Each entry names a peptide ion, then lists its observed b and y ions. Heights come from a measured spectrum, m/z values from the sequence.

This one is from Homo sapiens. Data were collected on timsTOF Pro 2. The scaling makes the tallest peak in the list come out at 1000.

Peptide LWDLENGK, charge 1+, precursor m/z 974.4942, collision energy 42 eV
415.1976 ... 426 [b3], 447.2198 ... 407 [y4], 560.3038 ... 444 [y5], 675.3308 ... 1000 [y6], 771.3672 ... 204 [b6]
861.4101 ... 796 [y7]

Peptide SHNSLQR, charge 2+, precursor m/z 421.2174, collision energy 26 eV
225.0982 ... 667 [b2], 416.2616 ... 1000 [y3], 426.1732 ... 444 [b4], 503.2936 ... 543 [y4], 617.3365 ... 914 [y5]
667.3158 ... 321 [b6]

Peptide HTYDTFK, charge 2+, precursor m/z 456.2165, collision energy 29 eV
239.1139 ... 410 [b2], 294.1812 ... 385 [y2], 395.2289 ... 275 [y3], 402.1772 ... 125 [b3], 510.2558 ... 130 [y4]
517.2042 ... 1000 [b4], 618.2518 ... 145 [b5], 673.3192 ... 150 [y5], 765.3203 ... 220 [b6], 774.3668 ... 245 [y6]